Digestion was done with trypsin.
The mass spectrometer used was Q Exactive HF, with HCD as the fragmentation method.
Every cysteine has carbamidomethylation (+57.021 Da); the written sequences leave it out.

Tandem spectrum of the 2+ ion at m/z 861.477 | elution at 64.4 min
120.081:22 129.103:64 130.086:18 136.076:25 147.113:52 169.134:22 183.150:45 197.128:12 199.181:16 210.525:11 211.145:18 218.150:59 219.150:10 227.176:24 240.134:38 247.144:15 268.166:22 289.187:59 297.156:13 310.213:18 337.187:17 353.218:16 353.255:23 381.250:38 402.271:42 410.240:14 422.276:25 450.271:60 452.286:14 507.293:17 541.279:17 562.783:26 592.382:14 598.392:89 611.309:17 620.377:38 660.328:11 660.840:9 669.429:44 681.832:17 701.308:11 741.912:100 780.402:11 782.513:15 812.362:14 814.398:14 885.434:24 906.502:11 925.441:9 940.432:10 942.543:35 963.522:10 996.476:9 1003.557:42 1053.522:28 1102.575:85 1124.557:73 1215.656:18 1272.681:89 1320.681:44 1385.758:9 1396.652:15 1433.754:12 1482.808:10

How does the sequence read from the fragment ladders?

From precursor m/z 861.477 and charge 2+, the neutral mass comes to 1720.939 Da.

y series read C-terminus first; origin at water plus a proton (19.018):
y1 147.113: +128.095 = K
y2 218.150: +71.037 = A
y3 289.187: +71.037 = A
y4 402.271: +113.084 = L/I
y6 598.392: +196.121 = a gap that may be P + V (this step gives no order)
y7 669.429: +71.037 = A
y8 782.513: +113.084 = L/I
y9 942.543: +160.030 = C(+57.02)
y10 1102.575: +160.032 = C(+57.02)
y11 1215.656: +113.081 = L/I
y12 1272.681: +57.025 = G
y13 1385.758: +113.077 = L/I
y14 1482.808: +97.050 = P
MH+ - last y ion: 239.14 = an open gap

b ions, from the N-terminus, starting at a proton (1.007):
b(n) 240.134: +239.127 = an open gap
b(n) 337.187: +97.053 = P
b(n) 450.271: +113.084 = L/I
b(n) 507.293: +57.022 = G
b(n) 620.377: +113.084 = L/I
b(n) 780.402: +160.025 = C(+57.02)
b(n) 940.432: +160.030 = C(+57.02)
b(n) 1053.522: +113.090 = L/I
b(n) 1124.557: +71.035 = A
b(n) 1320.681: +196.124 = a gap that may be P + V (this step gives no order)
b(n) 1433.754: +113.073 = L/I
Gap from the last b ion to MH+ - H2O: 270.18 = an open gap

These singly charged ions give only part of the sequence: [239.127]PLGLCCLA[196.124]LAAK. Any L could be I.

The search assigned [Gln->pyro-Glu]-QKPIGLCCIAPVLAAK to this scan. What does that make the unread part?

239.127: [Gln->pyro-Glu]-QK, 239.127 by calculation
196.124: PV, 196.121 by calculation
Peptide mass: 1720.937 Da (calculated).

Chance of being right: 99%
Peaks accounted for: y14++ at 741.91; y6 at 598.39; y12 at 1272.68; y10 at 1102.58; b10 at 1124.56; y1-H2O at 129.10; b4 at 450.27; y2 at 218.15; y3 at 289.19; y1 at 147.11; int PI-CO at 183.15; y7 at 669.43; b12 at 1320.68; y4 at 402.27; b6 at 620.38; int PIGL at 381.25; b2 at 240.13; y9 at 942.54; b9 at 1053.52; b10++ at 562.78; a4 at 422.28; int PIG at 268.17; int PV-CO at 169.13; int PI at 211.15; y1-NH3 at 130.09; y11 at 1215.66; int PVL at 310.21; b5 at 507.29; b3 at 337.19; b11++ at 611.31; int PIGLC at 541.28; y8 at 782.51; int PVLAA at 452.29; a6 at 592.38; int PV at 197.13; b13 at 1433.75; b7 at 780.40; int PIGLCC at 701.31; b8 at 940.43; y14 at 1482.81; y13 at 1385.76; b12++ at 660.84